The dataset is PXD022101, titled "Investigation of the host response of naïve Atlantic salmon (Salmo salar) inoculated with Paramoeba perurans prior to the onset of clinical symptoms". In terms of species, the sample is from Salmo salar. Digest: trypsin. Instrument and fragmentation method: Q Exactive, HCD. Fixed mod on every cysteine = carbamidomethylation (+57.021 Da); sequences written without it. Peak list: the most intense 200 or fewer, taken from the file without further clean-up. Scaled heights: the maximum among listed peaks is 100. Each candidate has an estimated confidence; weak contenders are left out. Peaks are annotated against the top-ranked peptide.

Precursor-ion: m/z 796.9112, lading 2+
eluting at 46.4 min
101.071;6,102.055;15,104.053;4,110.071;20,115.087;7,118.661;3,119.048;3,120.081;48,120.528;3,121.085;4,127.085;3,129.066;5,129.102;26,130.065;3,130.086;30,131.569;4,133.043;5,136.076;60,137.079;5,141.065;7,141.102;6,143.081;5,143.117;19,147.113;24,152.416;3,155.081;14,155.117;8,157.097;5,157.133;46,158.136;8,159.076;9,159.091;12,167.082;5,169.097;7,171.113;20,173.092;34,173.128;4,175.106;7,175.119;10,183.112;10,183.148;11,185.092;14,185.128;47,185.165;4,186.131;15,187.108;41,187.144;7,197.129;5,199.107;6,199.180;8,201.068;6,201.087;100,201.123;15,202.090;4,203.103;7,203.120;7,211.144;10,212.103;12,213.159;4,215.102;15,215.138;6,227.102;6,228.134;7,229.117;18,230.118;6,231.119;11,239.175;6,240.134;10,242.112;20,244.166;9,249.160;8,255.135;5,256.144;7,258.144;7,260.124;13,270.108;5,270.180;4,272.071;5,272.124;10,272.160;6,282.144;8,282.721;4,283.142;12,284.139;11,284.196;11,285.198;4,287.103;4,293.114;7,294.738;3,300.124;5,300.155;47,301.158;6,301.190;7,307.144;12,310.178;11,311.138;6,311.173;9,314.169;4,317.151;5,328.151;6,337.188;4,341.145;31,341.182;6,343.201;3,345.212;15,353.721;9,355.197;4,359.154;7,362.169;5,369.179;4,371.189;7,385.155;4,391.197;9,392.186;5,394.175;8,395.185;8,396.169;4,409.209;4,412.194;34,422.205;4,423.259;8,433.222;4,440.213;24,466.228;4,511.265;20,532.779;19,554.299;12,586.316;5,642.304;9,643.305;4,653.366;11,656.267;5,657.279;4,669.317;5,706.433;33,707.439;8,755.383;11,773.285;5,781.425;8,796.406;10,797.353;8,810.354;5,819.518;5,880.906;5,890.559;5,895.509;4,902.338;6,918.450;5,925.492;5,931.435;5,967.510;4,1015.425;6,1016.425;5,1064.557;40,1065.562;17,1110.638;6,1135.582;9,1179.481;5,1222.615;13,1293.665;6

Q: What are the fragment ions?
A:
101.071: imm Q
102.055: imm E
104.053: imm M
129.102: y(1)-H2O
130.086: y(1)-NH3
136.076: imm Y
137.079: imm Y isotope
147.113: y(1)
159.091: imm W
173.092: a(2)
201.087: b(2)
202.090: b(2) isotope
240.134: int(VAS-H2O)
258.144: int(VAS)
272.160: a(3)
282.144: b(3)-H2O
300.155: b(3)
301.158: b(3) isotope
310.178: y(2)
371.189: b(4)
412.194: int(PWQ)
423.259: y(3)
440.213: b(5)-H2O
511.265: int(PWQV)
532.779: y(8) 2+
554.299: y(4)
642.304: int(PWQVM)
643.305: int(PWQVM) isotope
653.366: y(5)
781.425: y(6)
967.510: y(7)
1064.557: y(8)
1065.562: y(8) isotope
1135.582: y(9)
1222.615: y(10)
1293.665: y(11)

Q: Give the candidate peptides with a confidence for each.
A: AEVASAPWQVMLYK, 99%